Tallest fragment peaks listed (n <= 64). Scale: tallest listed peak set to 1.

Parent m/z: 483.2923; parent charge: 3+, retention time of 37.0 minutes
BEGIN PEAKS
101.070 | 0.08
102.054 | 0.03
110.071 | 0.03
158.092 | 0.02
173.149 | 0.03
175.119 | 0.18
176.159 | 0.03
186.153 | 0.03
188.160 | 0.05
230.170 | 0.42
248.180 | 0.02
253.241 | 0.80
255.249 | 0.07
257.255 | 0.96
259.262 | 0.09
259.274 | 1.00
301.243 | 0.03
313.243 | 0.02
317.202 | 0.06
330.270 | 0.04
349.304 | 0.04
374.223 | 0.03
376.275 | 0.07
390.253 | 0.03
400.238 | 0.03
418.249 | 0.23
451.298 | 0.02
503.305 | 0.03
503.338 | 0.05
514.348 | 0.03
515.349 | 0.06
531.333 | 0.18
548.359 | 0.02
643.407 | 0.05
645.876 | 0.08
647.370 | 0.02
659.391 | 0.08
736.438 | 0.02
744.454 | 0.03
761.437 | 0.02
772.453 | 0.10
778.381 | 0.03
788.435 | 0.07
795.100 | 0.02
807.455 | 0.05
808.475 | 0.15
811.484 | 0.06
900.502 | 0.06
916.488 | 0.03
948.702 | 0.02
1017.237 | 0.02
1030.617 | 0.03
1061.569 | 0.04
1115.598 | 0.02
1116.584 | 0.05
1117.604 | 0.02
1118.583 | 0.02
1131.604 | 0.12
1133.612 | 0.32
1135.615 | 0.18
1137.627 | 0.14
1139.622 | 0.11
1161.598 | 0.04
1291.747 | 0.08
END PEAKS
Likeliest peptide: [+229.1629]-STLQEQK[+229.1629]R, probability 0.99
Formula: C56[13C]8H112N16[15N]2O19
Mass error: -0.7 ppm
Bond coverage: 7 of 7
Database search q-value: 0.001
Protein: Coatomer subunit alpha (MGAL_10B085042, A0A8B6EAM9)
Location: 1077-1084
Measured neutral mass: 1446.855 Da
Stretches of unproven order: none
Peak labels: 101.07 (imm Q), 102.05 (imm E), 158.09 (y1-NH3), 175.12 (y1), 230.17 (tag ion), 317.20 (b1), 390.25 (a2), 400.24 (b2-H2O), 418.25 (b2), 503.34 (a3), 515.35 (y2-NH3), 531.33 (b3), 643.41 (y3-NH3), 659.39 (b4), 772.45 (y4-NH3), 788.44 (b5), 900.50 (y5-NH3), 916.49 (b6), 1030.62 (y6)

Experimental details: Species: Mytilus galloprovincialis. Sample conditions: run type: fraction series; material: gills; mixed conditions: control, solvent control (acetone) and TDCPP 10 µg/L at 7 and 28 days; extract: high pH reversed-phase peptide fraction; fraction: fraction 5. The enzyme used for digestion was trypsin. MS/MS acquired on LTQ Orbitrap Elite.